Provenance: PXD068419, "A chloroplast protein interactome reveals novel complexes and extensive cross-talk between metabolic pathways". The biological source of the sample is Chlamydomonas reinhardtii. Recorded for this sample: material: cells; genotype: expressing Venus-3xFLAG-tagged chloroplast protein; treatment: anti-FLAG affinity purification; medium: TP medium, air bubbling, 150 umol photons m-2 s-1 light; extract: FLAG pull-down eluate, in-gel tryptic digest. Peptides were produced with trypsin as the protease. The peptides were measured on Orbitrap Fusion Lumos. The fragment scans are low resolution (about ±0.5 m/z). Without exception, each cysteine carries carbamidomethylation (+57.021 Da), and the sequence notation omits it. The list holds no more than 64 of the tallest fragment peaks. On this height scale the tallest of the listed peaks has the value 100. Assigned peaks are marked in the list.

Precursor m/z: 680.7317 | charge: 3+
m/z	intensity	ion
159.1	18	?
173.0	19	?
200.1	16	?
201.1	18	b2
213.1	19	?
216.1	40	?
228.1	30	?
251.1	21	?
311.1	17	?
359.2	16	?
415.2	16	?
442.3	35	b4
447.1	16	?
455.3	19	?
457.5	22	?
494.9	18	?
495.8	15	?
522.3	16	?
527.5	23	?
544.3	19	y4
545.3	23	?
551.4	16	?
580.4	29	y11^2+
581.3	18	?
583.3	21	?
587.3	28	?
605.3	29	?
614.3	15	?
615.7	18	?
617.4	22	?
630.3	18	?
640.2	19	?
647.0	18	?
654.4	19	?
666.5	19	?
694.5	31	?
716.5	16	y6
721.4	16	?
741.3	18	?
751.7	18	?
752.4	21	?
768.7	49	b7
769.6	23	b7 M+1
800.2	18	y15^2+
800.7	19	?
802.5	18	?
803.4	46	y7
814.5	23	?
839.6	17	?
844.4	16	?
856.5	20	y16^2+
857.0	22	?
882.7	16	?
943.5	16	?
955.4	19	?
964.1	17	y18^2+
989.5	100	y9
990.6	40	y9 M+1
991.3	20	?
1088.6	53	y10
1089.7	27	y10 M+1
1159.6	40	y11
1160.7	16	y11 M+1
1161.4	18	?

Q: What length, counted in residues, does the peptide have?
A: It contains 19 residues.

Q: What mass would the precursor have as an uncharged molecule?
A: Using (m/z − 1.00728) × 3, the mass is 2039.173 Da.

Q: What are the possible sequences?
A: ISKLVLNIAVGESGDRLQK (firm)

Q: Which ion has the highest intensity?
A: The peak at m/z 989.5 is assigned to y9, which represents the last 9 residues (GESGDRLQK), charge 1+.

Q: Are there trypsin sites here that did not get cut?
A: Number missed: 2, directly after K3 and R16.